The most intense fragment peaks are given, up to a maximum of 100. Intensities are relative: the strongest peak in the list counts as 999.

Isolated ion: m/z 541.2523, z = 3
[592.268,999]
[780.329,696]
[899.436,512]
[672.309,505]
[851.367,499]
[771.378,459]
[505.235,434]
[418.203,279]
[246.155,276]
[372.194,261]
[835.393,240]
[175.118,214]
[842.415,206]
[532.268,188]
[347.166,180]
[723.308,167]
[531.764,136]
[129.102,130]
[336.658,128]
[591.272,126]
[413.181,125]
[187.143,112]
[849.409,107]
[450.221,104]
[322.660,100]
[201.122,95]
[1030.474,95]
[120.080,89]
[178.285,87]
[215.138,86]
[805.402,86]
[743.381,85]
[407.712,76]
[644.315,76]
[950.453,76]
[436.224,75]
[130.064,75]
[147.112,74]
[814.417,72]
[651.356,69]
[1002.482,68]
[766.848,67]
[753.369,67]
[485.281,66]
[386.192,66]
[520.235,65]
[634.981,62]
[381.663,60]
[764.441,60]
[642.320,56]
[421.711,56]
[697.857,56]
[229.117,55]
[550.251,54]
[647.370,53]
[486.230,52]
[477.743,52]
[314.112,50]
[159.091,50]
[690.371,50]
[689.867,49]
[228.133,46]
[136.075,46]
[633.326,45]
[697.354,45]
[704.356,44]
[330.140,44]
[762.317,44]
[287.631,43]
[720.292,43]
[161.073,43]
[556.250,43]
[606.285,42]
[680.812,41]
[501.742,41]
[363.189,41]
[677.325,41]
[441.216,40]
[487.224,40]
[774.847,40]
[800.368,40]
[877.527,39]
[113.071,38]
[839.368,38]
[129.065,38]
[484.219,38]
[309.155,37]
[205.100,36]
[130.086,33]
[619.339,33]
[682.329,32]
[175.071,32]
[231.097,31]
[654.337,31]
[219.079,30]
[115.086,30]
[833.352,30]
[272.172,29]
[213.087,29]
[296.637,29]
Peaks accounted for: b8 (899.436); b7 (771.378); y1-H2O (129.102); a7 (743.381); y1 (147.112); b7-H2O (753.369); y1-NH3 (130.086)
Sequence: LQAC[Carbamidomethyl]LQGQSGADMDK [30%]
Measured neutral mass: 1620.735 Da

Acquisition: The sample derives from Homo sapiens. Sample conditions: strain: U2OS; material: cells; genotype: overexpression of TMEM55B-GFP; extract: GFP immunoprecipitation, gel bands. Cleavage enzyme: trypsin. The instrument in this experiment was Orbitrap Fusion Lumos; ions were fragmented by HCD.